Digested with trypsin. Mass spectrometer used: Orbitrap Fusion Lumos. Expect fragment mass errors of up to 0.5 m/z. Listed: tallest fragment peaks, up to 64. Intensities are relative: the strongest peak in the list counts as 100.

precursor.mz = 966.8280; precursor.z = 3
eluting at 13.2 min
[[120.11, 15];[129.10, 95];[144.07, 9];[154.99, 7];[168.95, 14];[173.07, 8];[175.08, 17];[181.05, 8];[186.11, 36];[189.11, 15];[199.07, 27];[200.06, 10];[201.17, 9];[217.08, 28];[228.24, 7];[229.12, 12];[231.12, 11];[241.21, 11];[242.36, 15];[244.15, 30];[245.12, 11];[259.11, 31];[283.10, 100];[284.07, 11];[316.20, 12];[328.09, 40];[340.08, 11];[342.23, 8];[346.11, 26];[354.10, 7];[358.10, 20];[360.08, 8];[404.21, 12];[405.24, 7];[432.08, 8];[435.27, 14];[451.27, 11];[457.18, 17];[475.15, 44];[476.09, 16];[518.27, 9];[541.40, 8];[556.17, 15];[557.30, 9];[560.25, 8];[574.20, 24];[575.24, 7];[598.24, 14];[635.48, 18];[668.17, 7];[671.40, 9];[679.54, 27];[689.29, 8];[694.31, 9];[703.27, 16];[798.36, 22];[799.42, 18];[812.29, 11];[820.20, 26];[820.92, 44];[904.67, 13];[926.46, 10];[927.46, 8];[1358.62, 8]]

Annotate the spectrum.
175.08 → y1 +R
435.27 → y3 +FL
635.48 → y5 +TV
926.46 → y7 +QY
820.92 → y14++
904.67 → y16++ +PA
217.08 → b2 +DT
346.11 → b3 +E
475.15 → b4 +E
574.20 → b5 +V
703.27 → b6 +E
199.07 → b2-H2O
328.09 → b3-H2O
457.18 → b4-H2O
556.17 → b5-H2O
189.11 → a2
798.36 → y6 or b7-H2O
120.11 → F immonium
476.09 → b4 iso1
575.24 → b5 iso1

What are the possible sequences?
DTEEVELKFPAPGKPGNYQYTVFLR
Confidence: 0.99